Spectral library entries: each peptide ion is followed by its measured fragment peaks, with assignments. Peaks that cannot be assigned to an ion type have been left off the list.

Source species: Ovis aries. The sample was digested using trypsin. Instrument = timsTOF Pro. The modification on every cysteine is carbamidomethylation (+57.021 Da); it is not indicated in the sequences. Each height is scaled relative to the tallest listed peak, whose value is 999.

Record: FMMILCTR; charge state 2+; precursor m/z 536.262
[251.123,238] a2
[274.124,29] LC internal
[279.115,124] b2
[376.170,27] MMI internal
[410.157,36] b3
[419.171,96] y3-NH3
[436.197,195] y3
[549.281,871] y4
[645.335,26] y5-NH3
[662.365,780] y5
[793.408,999] y6
[924.445,29] y7
Confidence: secure

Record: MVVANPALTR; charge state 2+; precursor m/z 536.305
[231.116,99] b2
[285.156,168] VAN internal
[460.291,50] y4
[539.331,54] y5-H2O
[540.310,245] y5-NH3
[557.341,999] y5
[671.380,344] y6
[742.419,405] y7
[841.490,644] y8
Confidence: secure